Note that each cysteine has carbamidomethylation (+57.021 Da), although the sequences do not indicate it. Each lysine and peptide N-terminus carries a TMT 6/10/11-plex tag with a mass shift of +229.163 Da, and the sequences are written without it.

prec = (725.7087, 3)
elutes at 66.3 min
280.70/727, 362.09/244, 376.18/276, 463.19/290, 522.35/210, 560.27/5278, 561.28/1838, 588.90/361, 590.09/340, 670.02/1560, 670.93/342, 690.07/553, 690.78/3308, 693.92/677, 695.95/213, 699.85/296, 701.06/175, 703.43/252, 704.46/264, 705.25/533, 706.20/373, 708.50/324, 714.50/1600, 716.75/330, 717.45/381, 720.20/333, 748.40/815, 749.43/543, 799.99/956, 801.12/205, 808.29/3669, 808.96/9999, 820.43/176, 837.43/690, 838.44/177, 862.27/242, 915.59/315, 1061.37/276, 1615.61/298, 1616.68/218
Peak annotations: 376.18: y1 | 463.19: y2 | 560.27: y3 | 280.70: y3(2+) | 362.09: y4(2+) | 837.43: y5 | 714.50: y10(2+) | 748.40: b4 | 1061.37: b7 | 670.02: b9(2+) | 1615.61: b11 | 808.29: b11(2+) | 522.35: b7-18(2+) | 561.28: y3 isotope | 838.44: y5 isotope | 1616.68: b11 isotope
Candidates, best first:
  IYNQPSENYNYPSK (99%)
Elemental formula: C93[13C]8H149N21[15N]2O30 | Explained intensity: 46% | Bonds covered: 7 of 13 | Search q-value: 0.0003 | Protein match: Transmembrane 6 superfamily member 1 (TM6SF1, Q9BZW5) | Protein positions: 188-201 | Organism: Homo sapiens | Precursor neutral mass: 2174.104 Da | Stretches of unproven order: I1-Q4, P5-E7, N8-Y9

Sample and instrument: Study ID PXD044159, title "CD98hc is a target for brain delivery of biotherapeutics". Sample origin: Homo sapiens. The digestion used trypsin. Recorded with CID fragmentation (instrument: Orbitrap Fusion). The fragment scans are low resolution (about ±0.5 m/z).